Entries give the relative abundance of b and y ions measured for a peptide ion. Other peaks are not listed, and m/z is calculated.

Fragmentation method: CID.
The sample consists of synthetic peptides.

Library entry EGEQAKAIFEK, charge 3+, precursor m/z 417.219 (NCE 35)
147.1128 30 y1
212.1155 80 y3²⁺
268.6576 160 y4²⁺
276.1554 40 y2
304.1761 230 y5²⁺
368.2236 320 y6²⁺
403.7422 999 y7²⁺
423.2238 769 y3
444.1725 10 b4
467.7715 330 y8²⁺
487.7507 10 b9²⁺
515.2096 20 b5
532.2928 70 y9²⁺
536.3079 260 y4
552.2720 20 b10²⁺
560.8035 50 y10²⁺
607.3450 230 y5

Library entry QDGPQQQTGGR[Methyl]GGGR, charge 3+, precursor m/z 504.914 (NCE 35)
287.1644 100 y6²⁺
315.6751 350 y7²⁺
366.1990 450 y8²⁺
398.1670 100 b4
430.2283 999 y9²⁺
494.2576 900 y10²⁺
558.2869 100 y11²⁺
606.8132 150 y12²⁺
635.3240 450 y13²⁺
692.8375 100 y14²⁺

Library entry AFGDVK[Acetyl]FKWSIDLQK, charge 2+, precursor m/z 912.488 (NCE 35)
275.1714 40 y2
276.1343 10 b3
388.2554 140 y3
391.1612 140 b4
404.2054 50 b7²⁺
445.2425 40 y7²⁺
468.2529 10 b8²⁺
490.2296 130 b5
503.2824 220 y4
561.2925 120 b9²⁺
604.8086 290 b10²⁺
616.3665 80 y5
660.3351 260 b6
661.3506 30 b11²⁺
667.8770 130 y10²⁺
703.3985 240 y6
717.4112 400 y11²⁺
718.8641 240 b12²⁺
774.9247 260 y12²⁺
803.4354 330 y13²⁺
807.4036 300 b7
839.4354 220 b14²⁺
876.9696 350 y14²⁺
889.4778 999 y7
935.4985 130 b8
1017.5728 430 y8
1121.5779 180 b9
1164.6411 509 y9
1208.6099 40 b10
1321.6940 120 b11
1334.7467 230 y10
1433.8151 30 y11
1436.7208 410 b12
1548.8420 90 y12
1549.8049 120 b13
1677.8635 250 b14

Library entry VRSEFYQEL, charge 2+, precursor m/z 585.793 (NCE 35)
256.1768 30 b2
261.1445 80 y2
389.2031 80 y3
391.6952 20 b6²⁺
455.7245 90 b7²⁺
472.2514 140 b4
520.2458 999 b8²⁺
552.2664 100 y4
619.3198 160 b5
699.3348 40 y5
782.3832 250 b6
910.4418 440 b7
915.4094 40 y7
1039.4844 130 b8

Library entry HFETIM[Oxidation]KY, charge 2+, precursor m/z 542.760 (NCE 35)
182.0812 140 y1
258.1161 40 b4²⁺
285.1346 599 b2
285.6514 80 y4²⁺
310.1761 260 y2
388.1758 60 b6²⁺
414.1772 100 b3
452.2233 320 b7²⁺
457.2115 180 y3
474.2308 40 y7²⁺
515.2249 140 b4
570.2956 40 y4
628.3090 340 b5
671.3433 180 y5
775.3444 999 b6
800.3859 519 y6
903.4393 240 b7
947.4543 360 y7

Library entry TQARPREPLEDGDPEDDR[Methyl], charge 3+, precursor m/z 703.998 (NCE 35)
304.1616 170 y2
419.1885 20 y3
420.2278 40 b7²⁺
457.2518 20 b4
525.2961 10 b9²⁺
589.8174 80 b10²⁺
645.2839 380 y5
647.3309 390 b11²⁺
675.8417 30 b12²⁺
733.3552 999 b13²⁺
817.3323 70 y7
827.3712 30 y14²⁺
846.4028 30 b15²⁺
903.9163 589 b16²⁺
905.4218 40 y15²⁺
932.3592 50 y8
961.4297 160 b17²⁺
1271.5386 10 y11

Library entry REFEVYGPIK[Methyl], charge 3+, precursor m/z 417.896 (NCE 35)
137.6099 10 y2²⁺
161.1284 30 y1
186.1363 20 y3²⁺
214.6470 60 y4²⁺
274.2125 20 y2
281.6346 70 b4²⁺
286.1510 20 b2
296.1787 999 y5²⁺
331.1689 529 b5²⁺
345.7129 160 y6²⁺
371.2653 220 y3
410.2342 10 y7²⁺
428.2867 689 y4
433.2194 40 b3
441.2112 360 b7²⁺
546.2797 70 b9²⁺
562.2620 659 b4
591.3501 859 y5
661.3304 759 b5
690.4185 50 y6
824.3937 30 b6

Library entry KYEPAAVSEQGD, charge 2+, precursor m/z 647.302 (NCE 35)
292.1656 20 b2
319.1248 80 y3
421.2082 170 b3
423.7214 10 b8²⁺
448.1674 10 y4
488.2427 40 b9²⁺
518.2609 60 b4
535.1995 759 y5
552.2720 50 b10²⁺
580.7828 280 b11²⁺
589.2980 180 b5
634.2679 160 y6
660.3351 160 b6
705.3050 50 y7
759.4036 999 b7
846.4356 40 b8
873.3948 270 y9
975.4782 70 b9
1002.4374 10 y10
1103.5367 30 b10

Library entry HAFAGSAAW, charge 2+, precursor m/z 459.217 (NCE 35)
205.0972 460 y1
276.1343 100 y2
321.6534 20 b7²⁺
347.1714 20 y3
357.1719 100 b8²⁺
427.2088 20 b4
571.2623 20 b6
642.2994 140 b7
713.3365 999 b8

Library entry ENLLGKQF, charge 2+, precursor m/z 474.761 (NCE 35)
166.0863 699 y1
244.0928 233 b2
294.1448 366 y2
296.6763 33 y5²⁺
328.1923 17 b6²⁺
353.2183 133 y6²⁺
357.1768 483 b3
392.2216 400 b7²⁺
410.2398 67 y7²⁺
422.2398 433 y3
479.2613 549 y4
527.2824 100 b5
592.3453 999 y5
655.3774 166 b6
705.4294 300 y6
783.4359 566 b7
819.4723 17 y7

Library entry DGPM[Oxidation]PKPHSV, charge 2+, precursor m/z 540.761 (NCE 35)
205.1183 30 y2
270.1085 20 b3
406.2102 20 y7²⁺
417.1439 60 b4
439.2299 140 y4
454.7366 110 y8²⁺
482.2213 180 b9²⁺
483.2473 999 y9²⁺
514.1966 10 b5
664.3777 130 y6
876.4033 70 b8

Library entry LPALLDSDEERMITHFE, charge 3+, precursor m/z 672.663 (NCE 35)
211.1441 38 b2
282.1812 94 b3
295.1288 57 y2
395.2653 94 b4
432.1878 57 y3
467.2342 38 y7²⁺
508.3493 94 b5
531.7555 113 y8²⁺
533.2354 75 y4
596.2768 151 y9²⁺
620.3144 75 b11²⁺
623.3763 321 b6
646.3195 75 y5
653.7902 113 y10²⁺
685.8347 38 b12²⁺
697.3063 226 y11²⁺
710.4083 19 b7
742.3767 38 b13²⁺
754.8198 528 y12²⁺
777.3600 94 y6
792.9005 57 b14²⁺
811.3618 754 y13²⁺
825.4352 57 b8
861.4300 132 b15²⁺
867.9038 566 y14²⁺
903.4224 999 y15²⁺
933.4611 38 y7
934.9642 94 b16²⁺
951.9487 302 y16²⁺
954.4778 57 b9

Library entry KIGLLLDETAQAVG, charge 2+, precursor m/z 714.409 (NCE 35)
246.1448 10 y3
299.2078 20 b3
374.2034 10 y4
412.2918 60 b4
525.3759 80 b5
546.2882 10 y6
591.8401 30 b11²⁺
627.3586 559 b12²⁺
638.4600 100 b6
676.8928 999 b13²⁺
753.4869 40 b7
790.3577 20 y8
882.5295 40 b8
903.4418 20 y9
983.5771 20 b9
1016.5259 20 y10
1054.6143 80 b10
1182.6729 80 b11
1253.7100 80 b12

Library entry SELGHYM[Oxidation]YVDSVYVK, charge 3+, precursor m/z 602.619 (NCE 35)
217.0819 80 b2
330.1660 20 b3
405.2238 10 y7²⁺
409.2445 30 y3
417.6762 20 b7²⁺
486.7555 20 y8²⁺
499.2078 70 b8²⁺
508.3130 10 y4
548.7421 90 b9²⁺
595.3450 40 y5
641.8048 20 y10²⁺
649.7715 10 b11²⁺
710.3719 360 y6
738.8450 230 y12²⁺
780.8374 20 b13²⁺
795.3871 999 y13²⁺
809.4404 50 y7
830.3716 20 b14²⁺
834.3451 30 b7
859.9084 20 y14²⁺
972.5037 30 y8
997.4084 50 b8